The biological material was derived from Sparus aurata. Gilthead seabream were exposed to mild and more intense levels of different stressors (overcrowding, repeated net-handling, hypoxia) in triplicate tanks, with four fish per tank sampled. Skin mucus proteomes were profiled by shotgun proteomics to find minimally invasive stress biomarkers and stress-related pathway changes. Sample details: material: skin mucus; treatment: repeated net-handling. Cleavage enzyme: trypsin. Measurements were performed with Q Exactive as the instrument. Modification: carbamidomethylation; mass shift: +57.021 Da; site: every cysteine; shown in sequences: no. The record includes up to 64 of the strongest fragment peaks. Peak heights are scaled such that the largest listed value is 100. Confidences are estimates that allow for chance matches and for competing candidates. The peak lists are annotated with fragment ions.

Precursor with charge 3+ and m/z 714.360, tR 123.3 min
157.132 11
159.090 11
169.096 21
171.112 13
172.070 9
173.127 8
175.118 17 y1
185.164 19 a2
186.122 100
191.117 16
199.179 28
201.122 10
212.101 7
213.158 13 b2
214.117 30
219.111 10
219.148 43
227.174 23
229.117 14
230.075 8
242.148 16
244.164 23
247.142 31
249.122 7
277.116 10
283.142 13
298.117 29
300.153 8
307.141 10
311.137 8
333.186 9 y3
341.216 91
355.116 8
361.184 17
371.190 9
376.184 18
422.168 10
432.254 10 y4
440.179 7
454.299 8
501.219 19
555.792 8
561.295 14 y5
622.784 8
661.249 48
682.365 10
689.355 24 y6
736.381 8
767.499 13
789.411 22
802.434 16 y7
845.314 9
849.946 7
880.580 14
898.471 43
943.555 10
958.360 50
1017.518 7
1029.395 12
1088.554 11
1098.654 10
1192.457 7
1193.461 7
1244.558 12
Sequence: LVDNFQHEENLLQEVASR
Assignment confidence: 90%
Chemical formula: C92H145N27O32 | Monoisotopic mass: 2140.0549 Da | Backbone bonds with an ion: 7 of 17 | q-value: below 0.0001 | Source protein: E3 ubiquitin-protein ligase (TRIP12, A0A671XKT8) | Taxon: Sparus aurata | Order taken from the database: L1-V2, D3-L11, A16-S17